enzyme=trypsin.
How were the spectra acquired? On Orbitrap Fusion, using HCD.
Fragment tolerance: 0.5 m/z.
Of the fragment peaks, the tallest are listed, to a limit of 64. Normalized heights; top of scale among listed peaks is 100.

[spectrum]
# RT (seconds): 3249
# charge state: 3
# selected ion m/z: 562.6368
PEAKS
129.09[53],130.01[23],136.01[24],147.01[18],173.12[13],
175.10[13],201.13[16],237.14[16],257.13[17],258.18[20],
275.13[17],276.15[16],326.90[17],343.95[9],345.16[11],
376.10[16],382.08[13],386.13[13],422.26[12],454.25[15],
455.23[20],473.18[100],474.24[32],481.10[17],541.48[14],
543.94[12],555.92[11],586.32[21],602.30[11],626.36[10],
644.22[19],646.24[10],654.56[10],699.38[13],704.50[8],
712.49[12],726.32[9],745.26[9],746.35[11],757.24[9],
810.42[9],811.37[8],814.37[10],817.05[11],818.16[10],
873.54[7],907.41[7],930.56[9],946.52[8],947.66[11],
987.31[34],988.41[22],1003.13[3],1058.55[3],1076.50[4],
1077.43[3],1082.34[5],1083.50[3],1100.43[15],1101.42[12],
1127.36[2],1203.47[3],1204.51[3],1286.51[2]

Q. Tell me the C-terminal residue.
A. Lysine [K].

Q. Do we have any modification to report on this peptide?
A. Modifications to report: none.

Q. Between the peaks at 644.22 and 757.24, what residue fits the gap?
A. That is a gap of 113.02, so it matches leucine or isoleucine (L/I) (residue mass 113.08).

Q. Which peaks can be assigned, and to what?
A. 147.01 [y1 +K] | 275.13 [y2 +Q] | 376.10 [y3 +T] | 473.18 [y4 +P] | 237.14 [y4^2+] | 586.32 [y5 +I] | 699.38 [y6 +L] | 814.37 [y7 +D] | 644.22 [b6] | 757.24 [b7 +I] | 987.31 [b9 +DD] | 1100.43 [b10 +L] | 129.09 [y1-18] | 257.13 [y2-18] | 455.23 [y4-18] | 474.24 [y4 isotope] | 988.41 [b9 isotope] | 1101.42 [b10 isotope]

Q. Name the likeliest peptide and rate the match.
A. LEKGESIDDLIPTQK (firm, 99%)

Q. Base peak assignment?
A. The peak at m/z 473.18 is the ion y4, which here means the last 4 residues (PTQK), charge 1+.

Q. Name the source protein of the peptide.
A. creatine kinase (ckb.S, A0A8J1LPR8), residues 367 to 381; number of other genes with the same peptide: 1.

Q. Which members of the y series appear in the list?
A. y1, y2, y3, y4, y5, y6 and y7.